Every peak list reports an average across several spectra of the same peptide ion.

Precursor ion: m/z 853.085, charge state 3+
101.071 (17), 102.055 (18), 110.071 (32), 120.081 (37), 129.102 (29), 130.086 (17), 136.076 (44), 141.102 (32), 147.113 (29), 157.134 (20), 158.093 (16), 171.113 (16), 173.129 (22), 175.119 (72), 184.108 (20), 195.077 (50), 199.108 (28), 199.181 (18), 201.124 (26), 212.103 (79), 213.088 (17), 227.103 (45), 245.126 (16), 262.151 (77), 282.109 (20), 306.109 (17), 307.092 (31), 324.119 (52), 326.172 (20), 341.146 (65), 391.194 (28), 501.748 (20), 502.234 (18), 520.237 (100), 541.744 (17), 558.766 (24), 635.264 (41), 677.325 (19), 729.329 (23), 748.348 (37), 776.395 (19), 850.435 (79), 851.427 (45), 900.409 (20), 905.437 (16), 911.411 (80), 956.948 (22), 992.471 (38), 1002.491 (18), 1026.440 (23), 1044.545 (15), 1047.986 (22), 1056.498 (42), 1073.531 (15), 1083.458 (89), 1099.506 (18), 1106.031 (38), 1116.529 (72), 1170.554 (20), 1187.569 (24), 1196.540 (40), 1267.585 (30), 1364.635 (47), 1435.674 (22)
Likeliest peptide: NPEVQVLLNDAPALGDYLDEESR
Match confidence: firm
PTMs: none
Monoisotopic mass: 2556.2344 Da
Bond coverage: 15 of 22
Residues the ladder does not order: N1-P2, V4-D10
Ions assigned:
- y1 +R, 175.119
- y2 +S, 262.151
- y3 +E, 391.194
- y4 +E, 520.237
- y5 +D, 635.264
- y6 +L, 748.348
- y7 +Y, 911.411
- y8 +D, 1026.440
- y9 +G, 1083.458
- y10 +L, 1196.540
- y11 +A, 1267.585
- y12 +P, 1364.635
- y13 +A, 1435.674
- b2 +NP, 212.103
- b3 +E, 341.146
- y1-NH3, 158.093
- y2-NH3, 245.126
- y4-H2O, 502.234
- b2-NH3, 195.077
- b3-NH3, 324.119
- a2, 184.108
- internal LG, 171.113
- internal PE-CO, 199.108
- internal PE, 227.103
- internal PEV, 326.172
- immonium Q, 101.071
- immonium E, 102.055
- immonium Y, 136.076

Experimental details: The analysed material came from Escherichia coli. The technique used to fragment the peptides was HCD.